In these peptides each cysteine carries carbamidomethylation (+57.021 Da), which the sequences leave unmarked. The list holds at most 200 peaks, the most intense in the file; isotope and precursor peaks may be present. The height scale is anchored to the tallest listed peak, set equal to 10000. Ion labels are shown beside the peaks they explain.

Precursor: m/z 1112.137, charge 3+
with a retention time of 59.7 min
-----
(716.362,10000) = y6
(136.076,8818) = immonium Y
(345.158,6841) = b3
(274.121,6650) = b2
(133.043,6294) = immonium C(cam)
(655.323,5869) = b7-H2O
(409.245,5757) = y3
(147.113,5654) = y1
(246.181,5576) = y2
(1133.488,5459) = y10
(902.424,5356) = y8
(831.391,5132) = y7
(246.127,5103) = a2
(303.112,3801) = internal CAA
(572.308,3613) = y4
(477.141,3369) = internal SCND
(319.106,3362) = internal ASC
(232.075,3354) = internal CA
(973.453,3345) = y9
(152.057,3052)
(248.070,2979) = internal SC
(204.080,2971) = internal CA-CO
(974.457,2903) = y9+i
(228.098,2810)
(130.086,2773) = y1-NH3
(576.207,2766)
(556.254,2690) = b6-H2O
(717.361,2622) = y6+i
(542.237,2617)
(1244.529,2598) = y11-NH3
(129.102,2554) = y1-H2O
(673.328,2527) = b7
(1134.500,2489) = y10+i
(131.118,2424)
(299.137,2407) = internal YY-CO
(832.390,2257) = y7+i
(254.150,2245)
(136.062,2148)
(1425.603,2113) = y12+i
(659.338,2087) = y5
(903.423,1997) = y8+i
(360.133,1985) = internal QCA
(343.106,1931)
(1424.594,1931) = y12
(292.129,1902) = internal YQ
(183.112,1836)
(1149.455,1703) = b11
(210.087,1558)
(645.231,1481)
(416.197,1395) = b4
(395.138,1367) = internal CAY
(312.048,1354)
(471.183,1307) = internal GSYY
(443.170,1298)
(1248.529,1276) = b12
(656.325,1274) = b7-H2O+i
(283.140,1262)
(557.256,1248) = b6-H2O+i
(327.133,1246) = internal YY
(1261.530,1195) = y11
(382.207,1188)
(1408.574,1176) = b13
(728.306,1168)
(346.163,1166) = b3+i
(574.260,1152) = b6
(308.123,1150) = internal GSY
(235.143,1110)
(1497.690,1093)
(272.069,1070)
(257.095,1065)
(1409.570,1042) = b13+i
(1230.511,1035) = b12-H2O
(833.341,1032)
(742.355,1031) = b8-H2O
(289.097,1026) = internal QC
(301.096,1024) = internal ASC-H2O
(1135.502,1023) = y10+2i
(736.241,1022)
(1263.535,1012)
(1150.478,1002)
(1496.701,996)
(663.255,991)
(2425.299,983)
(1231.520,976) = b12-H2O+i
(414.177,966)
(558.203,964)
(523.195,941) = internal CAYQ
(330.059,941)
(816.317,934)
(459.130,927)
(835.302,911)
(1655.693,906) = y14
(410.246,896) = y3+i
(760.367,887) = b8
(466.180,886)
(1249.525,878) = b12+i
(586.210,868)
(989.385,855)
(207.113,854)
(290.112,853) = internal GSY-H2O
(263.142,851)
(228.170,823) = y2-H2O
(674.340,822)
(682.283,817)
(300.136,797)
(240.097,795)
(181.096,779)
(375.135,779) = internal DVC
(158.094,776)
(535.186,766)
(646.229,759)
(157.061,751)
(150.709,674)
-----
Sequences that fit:
#1 LCAAGTVSCNDVCIASCAYQCAADGSYYVK (99%)
PTMs: only the fixed ones | Calculated monoisotopic mass: 3333.3869 Da | Source protein: LamG-like jellyroll fold domain-containing protein (PROFUN_02976, A0A2P6NX76) | Residues: 52-81 | Organism: Planoprotostelium fungivorum | Order not fixed by the main ion series: L1-C2, G5-T6, C9-D11, I14-S16, C17-A18

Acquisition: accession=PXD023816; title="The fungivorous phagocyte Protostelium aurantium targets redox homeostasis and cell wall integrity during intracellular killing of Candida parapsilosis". Organisms in this study: Lodderomyces parapsilosis and Planoprotostelium fungivorum. Recorded for this sample: material: amoeba trophozoite cytoplasmic granules; medium: 2 mM phosphate buffer with Candida parapsilosis as food; extract: 2% acetic acid extract of membrane pellet, 10 kDa concentrated. enzyme=trypsin. The data come from Q Exactive HF.